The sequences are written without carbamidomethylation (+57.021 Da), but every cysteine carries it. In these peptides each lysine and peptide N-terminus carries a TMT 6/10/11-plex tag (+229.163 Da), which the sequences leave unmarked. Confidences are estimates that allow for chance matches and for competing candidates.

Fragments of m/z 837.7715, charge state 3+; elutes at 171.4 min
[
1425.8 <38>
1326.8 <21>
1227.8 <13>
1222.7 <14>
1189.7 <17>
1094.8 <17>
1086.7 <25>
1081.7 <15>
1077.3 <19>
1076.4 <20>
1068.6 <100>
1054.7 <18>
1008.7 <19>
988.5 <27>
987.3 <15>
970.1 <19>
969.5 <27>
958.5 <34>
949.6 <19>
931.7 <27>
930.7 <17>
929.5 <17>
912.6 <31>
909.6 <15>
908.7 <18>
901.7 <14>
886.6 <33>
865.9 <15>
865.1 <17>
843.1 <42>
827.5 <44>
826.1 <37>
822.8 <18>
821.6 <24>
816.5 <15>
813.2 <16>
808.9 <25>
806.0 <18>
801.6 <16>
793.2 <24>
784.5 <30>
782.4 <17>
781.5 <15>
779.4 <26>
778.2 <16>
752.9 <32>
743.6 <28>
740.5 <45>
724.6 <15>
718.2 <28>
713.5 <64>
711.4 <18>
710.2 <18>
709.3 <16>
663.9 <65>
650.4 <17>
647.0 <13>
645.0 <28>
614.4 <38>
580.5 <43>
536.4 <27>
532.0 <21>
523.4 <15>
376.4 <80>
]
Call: QIEALQGEEVVQMSCGFK
Posterior probability: 0.99
Close rivals: none
Molecular formula: C103[13C]8H181N25[15N]2O34S2
Theoretical neutral mass: 2510.2915 Da
Intensity explained: 47%
Bonds covered: 12 of 17
Source protein: Probable E3 ubiquitin-protein ligase HERC1 (HERC1, Q15751)
Residues: 4127-4144
Organism: Homo sapiens
Measured neutral mass: 2510.293 Da
Order taken from the database: Q1-L5
Ions assigned:
- 1068.6: b17++
- 376.4: y1
- 663.9: b10++
- 713.5: b11++
- 740.5: y4
- 827.5: y5
- 580.5: y3
- 843.1: b13++
- 1425.8: b11
- 614.4: b9++
- 958.5: y6
- 886.6: b14++
- 912.6: b6
- 784.5: b5
- 969.5: b7
- 1086.7: y7
- 1326.8: b10
- 523.4: y2
- 1227.8: b9

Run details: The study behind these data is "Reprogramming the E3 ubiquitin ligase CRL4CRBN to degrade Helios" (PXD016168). The sample comes from Homo sapiens. Enzyme used for proteolysis: trypsin. Acquisition: CID on Orbitrap Fusion Lumos. Low-resolution MS/MS; allow 0.5 m/z on fragment masses.